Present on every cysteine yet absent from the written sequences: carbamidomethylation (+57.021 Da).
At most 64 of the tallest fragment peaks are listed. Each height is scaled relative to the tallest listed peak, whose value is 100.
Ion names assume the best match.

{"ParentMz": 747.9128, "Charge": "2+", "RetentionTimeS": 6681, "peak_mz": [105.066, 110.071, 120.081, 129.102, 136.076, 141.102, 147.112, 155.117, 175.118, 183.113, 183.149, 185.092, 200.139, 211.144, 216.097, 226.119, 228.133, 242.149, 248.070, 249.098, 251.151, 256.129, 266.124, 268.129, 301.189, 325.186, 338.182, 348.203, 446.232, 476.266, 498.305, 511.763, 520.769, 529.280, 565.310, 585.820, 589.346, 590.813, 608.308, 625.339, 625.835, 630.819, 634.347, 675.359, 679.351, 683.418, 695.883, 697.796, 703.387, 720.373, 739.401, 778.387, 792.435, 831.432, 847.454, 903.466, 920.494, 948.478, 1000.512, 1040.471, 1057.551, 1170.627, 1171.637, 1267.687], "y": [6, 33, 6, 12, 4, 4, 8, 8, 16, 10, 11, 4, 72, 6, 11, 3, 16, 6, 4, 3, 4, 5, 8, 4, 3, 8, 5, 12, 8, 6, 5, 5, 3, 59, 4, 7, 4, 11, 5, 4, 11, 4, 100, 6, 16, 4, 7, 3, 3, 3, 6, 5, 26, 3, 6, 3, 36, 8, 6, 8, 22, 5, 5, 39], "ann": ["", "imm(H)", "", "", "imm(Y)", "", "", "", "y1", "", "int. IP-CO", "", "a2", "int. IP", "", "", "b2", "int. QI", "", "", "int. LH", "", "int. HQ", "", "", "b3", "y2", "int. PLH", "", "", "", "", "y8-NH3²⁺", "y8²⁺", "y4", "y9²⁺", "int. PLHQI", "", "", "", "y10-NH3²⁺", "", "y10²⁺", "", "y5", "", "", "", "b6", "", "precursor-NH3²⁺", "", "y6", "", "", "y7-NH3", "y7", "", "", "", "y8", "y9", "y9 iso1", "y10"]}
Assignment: NIPLHQINQVYR
ID confidence: 99%
Monoisotopic mass: 1493.8103 Da
Explained intensity: 74%
Cleavages seen: 9 of 11
Protein match: Upstream-binding protein 1 (UBP1, Q9NZI7)
Protein positions: 487-498

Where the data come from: Origin (species): Homo sapiens. Recorded for this sample: strain: K562; treatment: none (nuclear proteome); extract: nuclear extract, FASP digest; method: label-free, SAX fractionation; fraction: SAX pH 11. How were the ions fragmented? By HCD.